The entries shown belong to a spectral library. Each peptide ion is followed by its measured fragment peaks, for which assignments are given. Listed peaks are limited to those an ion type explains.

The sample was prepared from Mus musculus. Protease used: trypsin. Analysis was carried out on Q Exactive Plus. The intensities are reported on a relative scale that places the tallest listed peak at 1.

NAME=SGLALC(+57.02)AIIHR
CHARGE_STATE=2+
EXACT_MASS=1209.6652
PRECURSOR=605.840
# Product m/z	abundance	Annotation
86.097	1.00	immonium L/I
110.071	0.19	immonium H
112.087	0.02	immonium R-NH3
133.042	0.02	immonium C(cam)
143.118	0.08	internal GL-CO
157.133	0.05	internal LA-CO
158.092	0.02	y1-NH3
171.112	0.07	internal GL
175.119	0.28	y1
185.128	0.06	internal LA
199.180	0.08	internal II-CO
227.175	0.04	internal II
240.133	0.02	b3-H2O
242.148	0.04	internal GLA
258.144	0.32	b3
301.188	0.02	a4
311.171	0.05	b4-H2O
312.178	0.11	y2
329.182	0.19	b4
345.157	0.02	internal ALC(+57.02)
414.271	0.05	a5
425.260	0.10	y3
442.264	0.04	b5
538.344	0.08	y4
609.381	0.17	y5
769.413	0.44	y6
882.497	0.26	y7
953.534	0.17	y8
END
Est. probability: 99%

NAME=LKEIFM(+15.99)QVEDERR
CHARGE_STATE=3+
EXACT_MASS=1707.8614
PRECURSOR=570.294
# Product m/z	abundance	Annotation
120.081	0.14	immonium F
175.119	0.29	y1
225.159	0.07	b2-NH3
230.635	0.09	y3++
242.185	0.27	b2
331.220	0.18	y2
371.228	0.33	b3
460.262	0.17	y3
581.286	0.19	y9-CH4SO++
613.284	0.08	y9++
637.824	0.23	y10-CH4SO++
669.827	0.14	y10++
687.306	0.10	y5-NH3
702.348	0.77	y11-CH4SO++
725.345	0.08	y11-H2O++
734.347	0.40	y11++
760.407	0.90	b6-H2O
889.449	1.00	b7-NH3
END
Est. probability: 99%